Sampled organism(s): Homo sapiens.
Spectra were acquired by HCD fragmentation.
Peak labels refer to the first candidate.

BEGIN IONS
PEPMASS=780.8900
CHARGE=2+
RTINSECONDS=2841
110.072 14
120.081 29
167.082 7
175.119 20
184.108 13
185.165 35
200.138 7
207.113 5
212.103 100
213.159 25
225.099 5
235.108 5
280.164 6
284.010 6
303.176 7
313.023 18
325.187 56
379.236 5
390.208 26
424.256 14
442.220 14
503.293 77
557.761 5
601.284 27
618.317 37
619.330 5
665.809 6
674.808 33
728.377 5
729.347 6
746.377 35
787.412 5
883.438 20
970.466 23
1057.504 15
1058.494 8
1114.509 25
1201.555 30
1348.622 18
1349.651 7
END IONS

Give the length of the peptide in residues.
A total of 14 residues.

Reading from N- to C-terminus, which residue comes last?
R, that is, arginine.

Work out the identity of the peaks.
- y1, 175.119
- y2, 303.176
- y3, 390.208
- y4, 503.293
- y5, 618.317
- y6, 746.377
- y7, 883.438
- y7^2, 442.220
- y8, 970.466
- y9, 1057.504
- y10, 1114.509
- y10^2, 557.761
- y11, 1201.555
- y11^2, 601.284
- y12, 1348.622
- y12^2, 674.808
- b2, 213.159
- b10, 1058.494
- y6-H2O, 728.377
- y6-NH3, 729.347
- y12-H2O^2, 665.809
- a2, 185.165
- internal FS-CO, 207.113
- internal SH, 225.099
- internal FS, 235.108
- immonium H, 110.072
- immonium F, 120.081

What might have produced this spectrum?
VLFSGSSHQDLSQR, 0.99

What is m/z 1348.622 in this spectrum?
m/z 1348.622 is y12: the last 12 residues (FSGSSHQDLSQR), charge 1+.

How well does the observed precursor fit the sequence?
The calculated m/z is 780.8919, so the error is -2.4 ppm.

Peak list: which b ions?
b2 and b10.